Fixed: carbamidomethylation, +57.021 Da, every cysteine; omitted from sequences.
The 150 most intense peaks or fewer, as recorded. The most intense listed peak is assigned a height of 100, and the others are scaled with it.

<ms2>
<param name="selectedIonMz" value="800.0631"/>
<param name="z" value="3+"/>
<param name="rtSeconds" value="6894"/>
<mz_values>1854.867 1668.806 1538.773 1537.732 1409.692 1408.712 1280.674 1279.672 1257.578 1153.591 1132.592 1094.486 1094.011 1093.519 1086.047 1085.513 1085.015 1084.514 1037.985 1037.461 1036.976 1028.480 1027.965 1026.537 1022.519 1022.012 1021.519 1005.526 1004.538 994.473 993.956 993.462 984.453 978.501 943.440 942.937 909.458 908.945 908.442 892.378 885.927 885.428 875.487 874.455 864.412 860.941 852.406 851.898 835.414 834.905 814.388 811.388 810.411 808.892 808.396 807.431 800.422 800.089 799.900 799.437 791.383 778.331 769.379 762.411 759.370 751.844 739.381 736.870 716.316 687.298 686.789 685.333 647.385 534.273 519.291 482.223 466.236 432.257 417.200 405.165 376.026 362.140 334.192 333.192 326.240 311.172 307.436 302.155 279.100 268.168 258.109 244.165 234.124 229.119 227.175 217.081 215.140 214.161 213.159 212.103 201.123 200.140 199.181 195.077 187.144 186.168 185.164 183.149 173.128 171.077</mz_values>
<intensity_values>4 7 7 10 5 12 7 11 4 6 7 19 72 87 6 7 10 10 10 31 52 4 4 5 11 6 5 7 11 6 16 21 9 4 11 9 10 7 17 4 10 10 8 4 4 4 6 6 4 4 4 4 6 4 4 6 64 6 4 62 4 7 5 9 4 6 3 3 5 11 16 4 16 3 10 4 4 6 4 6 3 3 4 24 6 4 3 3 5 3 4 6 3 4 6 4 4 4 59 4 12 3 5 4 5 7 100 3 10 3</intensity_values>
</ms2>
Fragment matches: 185.16 a2, 1093.52 y18^2+, 1094.01 y18^2+ M+1, 213.16 b2, 1036.98 y17^2+, 333.19 y2, 993.46 y16^2+, 993.96 y16^2+ M+1, 647.39 y5, 201.12 LS internal, 1408.71 y11, 1279.67 y10, 1004.54 y8, 943.44 y15^2+ M+1, 885.43 y14^2+, 173.13 LS-28 internal, 1537.73 y12, 1085.02 y18-18^2+ M+1, 1084.51 y18-18^2+, 519.29 y4, 885.93 y14^2+ M+1, 942.94 y15^2+, 762.41 y6, 984.45 y16-18^2+, 875.49 y7, 1280.67 y10 M+1, 1668.81 y13, 1132.59 y9, 1085.51 y18-18^2+ M+2, 186.17 a2 M+1, 227.18 IL internal, 326.24 b3, 432.26 y3, 199.18 IL-28 internal, 769.38 y12^2+, 229.12 LD internal, 417.20 LSTD internal, 834.91 y13^2+, 1027.97 y17-18^2+, 835.41 y13^2+ M+1, 214.16 b2 M+1, 1028.48 y17-17^2+, 217.08 TD internal, 258.11 QE internal, 362.14 TME internal
Proposed peptide: VILSTDTMEEFQELDKSVWK (confidence 0.99)
Explained intensity: 58% | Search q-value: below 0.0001 | From protein: Mitochondrial nucleoid factor 1 (LOC100773172, G3I6V1) | Residues: 90-109 | Organism: Cricetulus griseus | Measured neutral mass: 2397.167 Da | Stretches of unproven order: V1-I2, W19-K20

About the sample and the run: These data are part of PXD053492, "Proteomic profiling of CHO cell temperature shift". Taxonomy: Cricetulus griseus. Sample conditions: strain: CHO-K1 (monoclonal antibody producing); material: cells; medium: SFM-II; treatment: 37 °C (no shift). Digestion enzyme: trypsin. MS2 spectra: HCD, acquired on Orbitrap Eclipse.